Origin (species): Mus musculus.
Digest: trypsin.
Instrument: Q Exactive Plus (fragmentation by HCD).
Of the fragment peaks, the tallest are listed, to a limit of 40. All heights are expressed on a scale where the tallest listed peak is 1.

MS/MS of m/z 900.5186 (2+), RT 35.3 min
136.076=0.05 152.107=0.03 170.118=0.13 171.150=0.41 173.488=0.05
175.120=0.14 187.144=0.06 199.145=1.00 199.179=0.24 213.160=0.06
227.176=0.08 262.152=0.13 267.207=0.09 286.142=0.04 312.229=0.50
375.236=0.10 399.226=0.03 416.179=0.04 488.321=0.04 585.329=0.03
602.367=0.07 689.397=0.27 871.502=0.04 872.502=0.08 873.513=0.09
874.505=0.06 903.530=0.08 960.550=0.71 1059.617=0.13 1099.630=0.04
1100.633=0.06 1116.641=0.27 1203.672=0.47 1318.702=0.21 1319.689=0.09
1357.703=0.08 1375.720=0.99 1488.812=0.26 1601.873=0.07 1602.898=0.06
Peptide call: VVLIGDSGVGK(hib)SNLLSR (90%)
Explained intensity: 86%; Neutral mass: 1799.023 Da
Assignments: a2 at 171.15, y1 at 175.12, b2 at 199.15, int. LI-CO at 199.18, int. VL at 213.16, int. LI at 227.18, y2 at 262.15, int. IGD at 286.14, b3 at 312.23, y3 at 375.24, int. LIGD at 399.23, y4 at 488.32, y5 at 602.37, y6 at 689.40, y7 at 903.53, y8 at 960.55, y9 at 1059.62, y10 at 1116.64, y11 at 1203.67, y12 at 1318.70, y13-H2O at 1357.70, y13 at 1375.72, y14 at 1488.81